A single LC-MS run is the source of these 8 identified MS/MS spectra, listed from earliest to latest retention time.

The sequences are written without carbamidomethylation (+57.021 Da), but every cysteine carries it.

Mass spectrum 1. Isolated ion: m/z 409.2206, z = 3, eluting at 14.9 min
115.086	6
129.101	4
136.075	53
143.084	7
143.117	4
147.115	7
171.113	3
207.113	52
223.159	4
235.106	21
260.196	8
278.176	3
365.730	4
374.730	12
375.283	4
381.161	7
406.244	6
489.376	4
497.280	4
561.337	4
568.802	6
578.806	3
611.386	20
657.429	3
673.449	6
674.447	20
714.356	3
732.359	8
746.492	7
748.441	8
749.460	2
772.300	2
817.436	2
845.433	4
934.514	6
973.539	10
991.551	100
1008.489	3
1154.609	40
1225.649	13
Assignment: AYGWHTIHIK
Assignment confidence: 99%
Competing matches: none
Observed mass: 1224.640 Da
Peaks accounted for:
- 991.551: y8
- 136.075: imm(Y)
- 207.113: a2
- 1154.609: y9
- 235.106: b2
- 611.386: y5
- 1225.649: parent
- 374.730: y6^2+
- 973.539: y8-H2O
- 260.196: y2
- 748.441: y6
- 147.115: y1
- 568.802: y9-H2O^2+
- 934.514: y7
- 129.101: y1-H2O

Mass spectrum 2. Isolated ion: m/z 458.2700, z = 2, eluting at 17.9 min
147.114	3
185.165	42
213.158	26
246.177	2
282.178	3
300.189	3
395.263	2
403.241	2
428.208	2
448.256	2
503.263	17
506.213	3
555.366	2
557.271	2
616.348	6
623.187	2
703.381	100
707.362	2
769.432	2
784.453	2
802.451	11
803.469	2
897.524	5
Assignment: IVSLPCVK
Assignment confidence: 99%
Competing matches: none
Observed mass: 914.525 Da
Peaks accounted for:
- 703.381: y6
- 185.165: a2
- 213.158: b2
- 503.263: y4
- 802.451: y7
- 616.348: y5
- 282.178: b3-H2O
- 147.114: y1
- 300.189: b3
- 246.177: y2
- 395.263: b4-H2O
- 769.432: b7
- 784.453: y7-H2O

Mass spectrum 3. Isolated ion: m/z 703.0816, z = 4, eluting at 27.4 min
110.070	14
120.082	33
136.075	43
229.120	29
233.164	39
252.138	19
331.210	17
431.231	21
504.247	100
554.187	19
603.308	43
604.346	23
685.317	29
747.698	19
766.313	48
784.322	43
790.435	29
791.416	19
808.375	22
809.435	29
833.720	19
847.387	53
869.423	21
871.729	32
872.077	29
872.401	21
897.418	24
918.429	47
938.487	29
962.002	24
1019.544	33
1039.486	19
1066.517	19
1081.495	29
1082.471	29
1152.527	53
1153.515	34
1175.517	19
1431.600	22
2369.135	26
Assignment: LFDGDEHPYKDNLIAYADEVPEMK
Assignment confidence: 90%
Competing matches: none
Observed mass: 2808.297 Da
Peaks accounted for:
- 504.247: y4
- 847.387: y7
- 1152.527: y10
- 918.429: y8
- 136.075: imm(Y)
- 603.308: y5
- 233.164: a2
- 1153.515: b20^2+
- 120.082: imm(F)
- 229.120: internal-EV
- 1081.495: y9
- 1431.600: b12
- 1039.486: b18^2+
- 110.070: imm(H)

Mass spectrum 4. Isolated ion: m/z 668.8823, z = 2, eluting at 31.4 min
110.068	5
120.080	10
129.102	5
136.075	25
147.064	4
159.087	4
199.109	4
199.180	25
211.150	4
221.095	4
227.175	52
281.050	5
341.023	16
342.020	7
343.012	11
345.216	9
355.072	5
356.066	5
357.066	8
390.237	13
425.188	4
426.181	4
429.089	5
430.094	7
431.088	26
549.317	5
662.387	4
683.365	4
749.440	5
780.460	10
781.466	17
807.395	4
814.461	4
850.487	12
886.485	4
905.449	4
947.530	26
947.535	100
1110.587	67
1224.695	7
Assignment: ILYPTSLFLNR
Assignment confidence: 99%
Competing matches: none
Observed mass: 1335.750 Da
Peaks accounted for:
- 1110.587: y9
- 227.175: b2
- 947.530: y8
- 199.180: a2
- 136.075: imm(Y)
- 390.237: b3
- 850.487: y7
- 120.080: imm(F)
- 549.317: y4
- 749.440: y6
- 199.109: internal-PT
- 662.387: y5

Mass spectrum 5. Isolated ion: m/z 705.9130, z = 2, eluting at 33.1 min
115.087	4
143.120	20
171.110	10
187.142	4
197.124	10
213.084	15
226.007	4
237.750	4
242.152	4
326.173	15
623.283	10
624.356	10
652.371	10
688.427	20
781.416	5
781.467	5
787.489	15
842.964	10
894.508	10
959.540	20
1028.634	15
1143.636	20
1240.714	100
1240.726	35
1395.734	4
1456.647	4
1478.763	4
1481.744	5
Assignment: AVPDLQVVLETVK
Assignment confidence: 90%
Competing matches: none
Observed mass: 1409.811 Da
Peaks accounted for:
- 1240.714: y11
- 688.427: y6
- 143.120: a2
- 326.173: internal-PDL
- 787.489: y7
- 1028.634: y9
- 171.110: b2
- 242.152: internal-LQ

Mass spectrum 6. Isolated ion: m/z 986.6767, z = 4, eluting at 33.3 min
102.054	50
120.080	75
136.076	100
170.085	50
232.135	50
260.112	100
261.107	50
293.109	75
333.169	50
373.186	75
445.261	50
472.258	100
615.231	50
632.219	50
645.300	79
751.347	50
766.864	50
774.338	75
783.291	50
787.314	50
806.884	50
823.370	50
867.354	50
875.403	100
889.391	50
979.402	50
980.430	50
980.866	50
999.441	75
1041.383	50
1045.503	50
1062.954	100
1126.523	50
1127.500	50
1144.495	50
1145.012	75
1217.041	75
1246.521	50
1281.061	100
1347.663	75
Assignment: VCIVGGYDDFQEEGSYEFANMNATSNAVTEFEHGR
Assignment confidence: 90%
Competing matches: none
Observed mass: 3942.678 Da
Peaks accounted for:
- 136.076: imm(Y)
- 472.258: b4
- 875.403: y7
- 1062.954: y19^2+
- 1281.061: y23^2+
- 645.300: y5
- 120.080: imm(F)
- 293.109: internal-YE
- 373.186: b3
- 774.338: y6
- 102.054: imm(E)
- 232.135: y2
- 766.864: y14^2+
- 823.370: y15-H2O^2+
- 889.391: y16^2+
- 979.402: b9
- 1045.503: y9
- 1144.495: y20^2+

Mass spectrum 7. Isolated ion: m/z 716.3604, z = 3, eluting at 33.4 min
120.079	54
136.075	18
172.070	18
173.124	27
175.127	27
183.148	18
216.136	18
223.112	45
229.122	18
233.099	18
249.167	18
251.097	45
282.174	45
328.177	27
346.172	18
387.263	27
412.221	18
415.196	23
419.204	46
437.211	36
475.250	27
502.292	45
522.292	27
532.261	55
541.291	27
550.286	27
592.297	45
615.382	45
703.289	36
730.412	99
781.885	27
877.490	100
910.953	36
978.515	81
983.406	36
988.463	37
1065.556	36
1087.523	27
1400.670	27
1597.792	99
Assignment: YSVSIPTYGNSTFDIDVLR
Assignment confidence: 90%
Competing matches: none
Observed mass: 2146.059 Da
Peaks accounted for:
- 877.490: y7
- 730.412: y6
- 1597.792: y14
- 978.515: y8
- 120.079: imm(F)
- 502.292: y4
- 615.382: y5
- 437.211: b4
- 1065.556: y9
- 550.286: b5
- 522.292: a5
- 136.075: imm(Y)

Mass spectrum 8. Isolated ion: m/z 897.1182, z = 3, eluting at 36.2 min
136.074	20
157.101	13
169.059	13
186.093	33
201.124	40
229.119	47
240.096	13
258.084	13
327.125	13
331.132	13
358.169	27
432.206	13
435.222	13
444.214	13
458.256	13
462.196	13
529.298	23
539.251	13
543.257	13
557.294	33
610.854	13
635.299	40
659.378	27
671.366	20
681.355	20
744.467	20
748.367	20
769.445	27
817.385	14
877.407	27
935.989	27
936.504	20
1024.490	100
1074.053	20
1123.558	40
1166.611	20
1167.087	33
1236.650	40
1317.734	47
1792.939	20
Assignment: DLEGQFENLYYPSIFENKELLK
Assignment confidence: 90%
Competing matches: none
Observed mass: 2688.333 Da
Peaks accounted for:
- 1317.734: y11
- 229.119: b2
- 201.124: a2
- 659.378: y11^2+
- 935.989: y15^2+
- 136.074: imm(Y)
- 744.467: y6
- 1074.053: y17^2+
- 1166.611: y19^2+
- 610.854: y10^2+

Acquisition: Recorded for this sample: organism: Schwanniomyces etchellsii; strain: CECT 11406; material: yeast cells. Enzymatic digestion was performed using trypsin. Run on TripleTOF 6600+.